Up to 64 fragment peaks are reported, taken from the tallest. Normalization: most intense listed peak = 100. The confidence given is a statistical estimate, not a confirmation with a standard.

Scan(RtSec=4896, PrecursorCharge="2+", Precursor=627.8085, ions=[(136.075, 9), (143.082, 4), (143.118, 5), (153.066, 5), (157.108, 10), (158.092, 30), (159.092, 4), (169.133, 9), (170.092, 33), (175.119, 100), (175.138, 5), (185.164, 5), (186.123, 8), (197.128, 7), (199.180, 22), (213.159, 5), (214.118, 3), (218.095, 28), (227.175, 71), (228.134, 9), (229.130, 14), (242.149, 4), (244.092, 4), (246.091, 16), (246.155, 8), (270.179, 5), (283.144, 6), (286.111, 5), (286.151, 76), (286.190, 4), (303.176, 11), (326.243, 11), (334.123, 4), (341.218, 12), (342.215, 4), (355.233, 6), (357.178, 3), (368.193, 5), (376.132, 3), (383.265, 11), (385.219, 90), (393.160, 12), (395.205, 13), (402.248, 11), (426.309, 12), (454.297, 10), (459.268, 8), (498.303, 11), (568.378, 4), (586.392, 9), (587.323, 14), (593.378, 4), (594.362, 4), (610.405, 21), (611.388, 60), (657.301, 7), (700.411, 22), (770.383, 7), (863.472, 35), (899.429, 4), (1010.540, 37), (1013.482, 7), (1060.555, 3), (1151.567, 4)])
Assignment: AAVNELFDYGR (0.99)
Modifications: none
Monoisotopic mass: 1253.6041 Da
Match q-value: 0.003
Protein match: Bifunctional protein: pyrimidine operon regulatory protein/uracil phosphoribosyltransferase (UPRTase) (pyrR, Q1LJR2)
Labelled peaks: 136.075 immonium Y; 143.082 b2; 157.108 y1-H2O; 158.092 y1-NH3; 175.119 y1; 242.149 b3; 395.205 y3; 657.301 y5; 770.383 y6; 899.429 y7; 1013.482 y8

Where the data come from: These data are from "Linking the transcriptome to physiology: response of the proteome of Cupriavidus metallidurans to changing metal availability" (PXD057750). Biological source: Cupriavidus metallidurans CH34. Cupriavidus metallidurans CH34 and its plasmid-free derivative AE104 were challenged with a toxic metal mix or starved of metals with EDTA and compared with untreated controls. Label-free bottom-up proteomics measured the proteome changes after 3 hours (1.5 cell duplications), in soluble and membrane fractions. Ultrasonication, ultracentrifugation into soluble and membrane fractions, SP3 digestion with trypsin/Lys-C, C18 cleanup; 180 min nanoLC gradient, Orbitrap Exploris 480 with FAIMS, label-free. Proteins were cut into peptides with trypsin. Instrument: Orbitrap Exploris 480; fragmentation: HCD.